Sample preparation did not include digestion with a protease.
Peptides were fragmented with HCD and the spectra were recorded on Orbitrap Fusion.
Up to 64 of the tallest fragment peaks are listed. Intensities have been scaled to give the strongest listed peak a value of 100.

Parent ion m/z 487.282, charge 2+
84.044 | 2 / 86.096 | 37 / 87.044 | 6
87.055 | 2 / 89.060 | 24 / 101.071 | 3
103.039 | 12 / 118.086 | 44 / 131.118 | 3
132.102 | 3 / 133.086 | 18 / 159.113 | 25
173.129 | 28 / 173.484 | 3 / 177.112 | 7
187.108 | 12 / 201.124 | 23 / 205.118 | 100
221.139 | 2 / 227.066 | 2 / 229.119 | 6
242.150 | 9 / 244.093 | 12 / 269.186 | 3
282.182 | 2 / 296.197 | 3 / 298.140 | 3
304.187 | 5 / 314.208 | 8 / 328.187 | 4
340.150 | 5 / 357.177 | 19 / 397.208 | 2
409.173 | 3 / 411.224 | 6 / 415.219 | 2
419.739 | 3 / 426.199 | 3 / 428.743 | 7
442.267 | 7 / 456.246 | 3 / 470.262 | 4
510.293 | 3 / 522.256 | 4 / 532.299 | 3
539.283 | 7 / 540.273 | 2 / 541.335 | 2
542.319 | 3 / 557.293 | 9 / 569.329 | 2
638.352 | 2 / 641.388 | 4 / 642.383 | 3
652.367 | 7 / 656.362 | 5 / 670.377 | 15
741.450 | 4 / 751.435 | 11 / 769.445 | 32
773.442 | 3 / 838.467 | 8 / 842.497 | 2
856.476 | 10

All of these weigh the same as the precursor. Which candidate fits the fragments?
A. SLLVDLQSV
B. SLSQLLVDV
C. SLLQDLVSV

Best fit: C
A count of matched b and y ions gives 8 for A, 6 for B and 12 for C.

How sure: almost certain
Annotation:
- imm(Q-NH3), 84.044
- imm(L/I), 86.096
- imm(Q), 101.071
- y1+, 118.086
- a2+, 173.129
- y2-H2O+, 187.108
- b2+, 201.124
- y2+, 205.118
- int. DL, 229.119
- int. LQ, 242.150
- int. QD, 244.093
- b3-H2O+, 296.197
- y3+, 304.187
- b3+, 314.208
- int. DLV, 328.187
- int. LQD, 357.177
- int. DLVS, 415.219
- b4+, 442.267
- int. QDLV, 456.246
- int. LLQD, 470.262
- y5+, 532.299
- b5-H2O+, 539.283
- b5+, 557.293
- a6+, 642.383
- b6-H2O+, 652.367
- b6+, 670.377
- a7+, 741.450
- b7-H2O+, 751.435
- b7+, 769.445
- y7+, 773.442
- b8-H2O+, 838.467
- b8+, 856.476